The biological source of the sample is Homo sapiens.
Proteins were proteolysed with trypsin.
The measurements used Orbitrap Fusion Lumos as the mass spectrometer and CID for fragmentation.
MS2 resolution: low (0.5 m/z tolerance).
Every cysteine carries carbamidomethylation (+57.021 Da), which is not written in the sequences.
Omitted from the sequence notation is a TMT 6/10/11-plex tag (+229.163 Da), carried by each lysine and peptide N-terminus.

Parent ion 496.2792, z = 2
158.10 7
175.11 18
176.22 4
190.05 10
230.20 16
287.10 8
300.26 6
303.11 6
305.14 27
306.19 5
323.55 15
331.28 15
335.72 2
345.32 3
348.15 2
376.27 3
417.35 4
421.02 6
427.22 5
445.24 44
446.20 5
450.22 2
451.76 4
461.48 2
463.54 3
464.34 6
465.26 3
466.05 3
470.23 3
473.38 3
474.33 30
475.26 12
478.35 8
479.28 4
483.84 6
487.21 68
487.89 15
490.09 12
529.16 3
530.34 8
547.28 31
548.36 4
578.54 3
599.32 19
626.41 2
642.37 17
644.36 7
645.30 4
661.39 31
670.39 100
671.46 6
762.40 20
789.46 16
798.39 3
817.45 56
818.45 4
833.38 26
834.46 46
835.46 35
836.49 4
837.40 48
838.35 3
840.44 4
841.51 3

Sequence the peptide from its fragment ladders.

Taking the precursor at m/z 496.2792 with its charge of 2+, we get a neutral mass of 990.544 Da.

The y series is read from the C-terminus and starts from water plus a proton (19.018):
y1 175.11: +156.09 = R
y(n) 450.22: +275.11 = a gap that may be C(+57.02) + D, or F + Q, or M(+15.99) + Q (this step gives no order)
y(n) 547.28: +97.06 = P
y(n) 661.39: +114.11 = N
Intact peptide (MH+) less the final y ion: 330.16 = T with the terminal +229.16

The b ladder begins at 1.007 (a proton) and is read from the N-terminus:
b2 445.24: +444.23 = a gap that may be N + T, or Q + S, after taking off the terminal +229.16 (this step gives no order)
b4 599.32: +154.08 = a gap that may be G + P (this step gives no order)
b5 670.39: +71.07 = A
b6 817.45: +147.06 = F
Last b ion to whole peptide (MH+, less water): 156.09 = R

Given the precursor mass, the b ion at 599.32 and the y ion at 450.22 break bonds that are 56.98 apart: G

The matching sequence is TNPGAFR, which has a calculated mass of 990.545 Da.

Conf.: 99%
Matched peaks:
b(5)	670.39
precursor-H2O(2+)	487.21
b(6)	817.45
b(2)	445.24
y(5)	547.28
y(6)	661.39
y(2)-NH3	305.14
b(4)	599.32
y(1)	175.11
a(5)	642.37
a(6)	789.46
b(1) or y(6)(2+)	331.28
y(5)-NH3	530.34
y(6)-NH3	644.36
y(1)-NH3	158.10
b(5) M+1	671.46
b(2) M+1	446.20
b(2)-H2O	427.22
b(6) M+1	818.45
y(5) M+1	548.36
a(2)	417.35
y(6)-NH3 M+1	645.30
y(3)-NH3	376.27
y(4)	450.22